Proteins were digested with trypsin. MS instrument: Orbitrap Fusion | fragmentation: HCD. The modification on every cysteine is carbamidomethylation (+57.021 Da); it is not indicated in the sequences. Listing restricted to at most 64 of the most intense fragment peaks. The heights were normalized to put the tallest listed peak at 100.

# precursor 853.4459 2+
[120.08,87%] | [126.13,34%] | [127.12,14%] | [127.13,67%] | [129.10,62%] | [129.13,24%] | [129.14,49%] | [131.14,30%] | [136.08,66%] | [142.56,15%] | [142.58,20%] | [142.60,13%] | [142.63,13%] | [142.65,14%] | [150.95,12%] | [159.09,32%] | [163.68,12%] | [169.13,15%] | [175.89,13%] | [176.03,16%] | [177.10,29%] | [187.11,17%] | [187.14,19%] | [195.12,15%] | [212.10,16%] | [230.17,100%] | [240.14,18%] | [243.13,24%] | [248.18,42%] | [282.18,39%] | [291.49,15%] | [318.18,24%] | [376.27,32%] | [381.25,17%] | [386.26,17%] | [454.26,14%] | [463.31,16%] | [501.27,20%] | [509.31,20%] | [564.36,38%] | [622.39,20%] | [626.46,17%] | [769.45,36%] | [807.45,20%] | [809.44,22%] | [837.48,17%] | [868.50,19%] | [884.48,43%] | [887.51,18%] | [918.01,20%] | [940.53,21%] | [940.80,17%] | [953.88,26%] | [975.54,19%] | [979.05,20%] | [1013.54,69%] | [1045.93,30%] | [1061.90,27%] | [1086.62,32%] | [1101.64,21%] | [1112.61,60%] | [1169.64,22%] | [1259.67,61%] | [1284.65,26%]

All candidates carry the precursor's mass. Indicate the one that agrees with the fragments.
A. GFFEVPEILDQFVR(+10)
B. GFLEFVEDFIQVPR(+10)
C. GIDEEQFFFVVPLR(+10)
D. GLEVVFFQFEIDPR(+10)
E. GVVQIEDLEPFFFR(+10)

Best fit: B
Matched b and y ions stand at 0 for A, 10 for B, 0 for C, 1 for D and 0 for E.

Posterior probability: 99%
Peak annotations: 120.08 is Imm-F, 1013.54 is y8, 1259.67 is y10, 1112.61 is y9, 884.48 is y7, 282.18 is y2, 769.45 is y6, 177.10 is a2, 318.18 is b3, 622.39 is y5, 509.31 is y4, 381.25 is y3